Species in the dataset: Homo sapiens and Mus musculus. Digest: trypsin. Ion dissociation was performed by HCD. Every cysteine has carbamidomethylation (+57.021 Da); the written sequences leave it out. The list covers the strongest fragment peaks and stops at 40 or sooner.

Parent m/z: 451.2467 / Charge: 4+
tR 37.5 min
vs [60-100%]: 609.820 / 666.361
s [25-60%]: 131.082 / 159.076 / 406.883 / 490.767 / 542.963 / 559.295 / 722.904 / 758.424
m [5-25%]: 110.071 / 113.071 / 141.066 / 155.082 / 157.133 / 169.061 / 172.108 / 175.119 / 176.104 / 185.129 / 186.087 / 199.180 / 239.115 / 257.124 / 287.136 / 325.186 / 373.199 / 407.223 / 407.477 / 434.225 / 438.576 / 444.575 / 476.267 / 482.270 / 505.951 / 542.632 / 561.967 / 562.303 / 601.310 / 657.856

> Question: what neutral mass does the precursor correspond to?
1800.958 Da, found by subtracting 1.00728 from the m/z and multiplying the difference by 4.

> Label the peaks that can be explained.
175.119 [y_1 +R]; 434.225 [y_7²⁺]; 490.767 [y_8²⁺ +L]; 559.295 [y_9²⁺ +H]; 373.199 [y_9³⁺]; 609.820 [y_10²⁺ +T]; 406.883 [y_10³⁺]; 666.361 [y_11²⁺ +L]; 444.575 [y_11³⁺]; 722.904 [y_12²⁺ +L]; 482.270 [y_12³⁺]; 758.424 [y_13²⁺ +A]; 505.951 [y_13³⁺]; 159.076 [b_2 +TG]; 287.136 [b_3 +Q]; 601.310 [y_10-NH3²⁺]; 141.066 [b_2-H2O]; 131.082 [a_2]; 157.133 [internal AL-CO]; 185.129 [internal AL]; 186.087 [internal GQ]; 239.115 [internal TH]; 257.124 [internal GQA]; 110.071 [Imm-H]

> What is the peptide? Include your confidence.
TGQALLTHLYQSSARR
Certainty: 0.99

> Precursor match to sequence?
m/z (calc) = 451.2471; error = -1.0 ppm.

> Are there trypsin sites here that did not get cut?
1 found, after R15.

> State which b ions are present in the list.
b2 and b3.

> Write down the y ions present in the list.
y1, y7, y8, y9, y10, y11, y12 and y13.